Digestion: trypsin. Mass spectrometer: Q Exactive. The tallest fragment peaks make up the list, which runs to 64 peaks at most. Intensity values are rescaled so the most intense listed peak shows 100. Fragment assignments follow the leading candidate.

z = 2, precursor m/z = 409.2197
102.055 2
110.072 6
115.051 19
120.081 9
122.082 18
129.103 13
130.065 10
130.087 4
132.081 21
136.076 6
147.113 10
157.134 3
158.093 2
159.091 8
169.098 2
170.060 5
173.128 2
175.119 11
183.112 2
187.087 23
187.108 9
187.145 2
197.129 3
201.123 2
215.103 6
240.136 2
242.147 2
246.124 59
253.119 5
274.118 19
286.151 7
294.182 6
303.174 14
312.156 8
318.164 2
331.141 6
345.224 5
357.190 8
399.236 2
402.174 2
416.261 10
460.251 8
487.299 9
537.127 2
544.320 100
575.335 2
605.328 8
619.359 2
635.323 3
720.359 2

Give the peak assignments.
| m/z | ion |
|---|---|
| 175.119 | y1 |
| 303.174 | y3 |
| 416.261 | y4 |
| 487.299 | y5 |
| 544.320 | y6 |
| 274.118 | b2 |
| 331.141 | b3 |
| 402.174 | b4 |
| 158.093 | y1-NH3 |
| 286.151 | y3-NH3 |
| 399.236 | y4-NH3 |
| 357.190 | y7-NH3^2+ |
| 246.124 | a2 |
| 159.091 | imm W |

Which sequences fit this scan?
SWGAIGAR
Confidence: almost certain

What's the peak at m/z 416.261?
At m/z 416.261: y4, corresponding to the last 4 residues (IGAR), charge 1+.

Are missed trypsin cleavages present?
Zero missed sites.